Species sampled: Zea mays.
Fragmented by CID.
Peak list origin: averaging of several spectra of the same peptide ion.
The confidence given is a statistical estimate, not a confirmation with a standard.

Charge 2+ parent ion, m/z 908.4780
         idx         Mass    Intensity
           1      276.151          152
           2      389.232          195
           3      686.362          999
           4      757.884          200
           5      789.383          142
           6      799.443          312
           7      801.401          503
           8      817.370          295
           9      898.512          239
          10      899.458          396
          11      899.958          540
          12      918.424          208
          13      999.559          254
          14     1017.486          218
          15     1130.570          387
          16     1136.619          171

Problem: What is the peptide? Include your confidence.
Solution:
* TISYTNHTVLPEALEK	99%

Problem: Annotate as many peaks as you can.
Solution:
686.362,y6
899.958,precursor-NH3++
801.401,y14++
899.458,precursor-H2O++
1130.570,b10
799.443,y7
817.370,b7
999.559,y9
898.512,y8
1017.486,b9
918.424,b8
757.884,y13++
389.232,y3
1136.619,y10
276.151,y2
789.383,a7

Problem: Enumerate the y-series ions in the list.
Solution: y2, y3, y6, y7, y8, y9, y10, y13 and y14.

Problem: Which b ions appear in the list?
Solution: b7, b8, b9 and b10.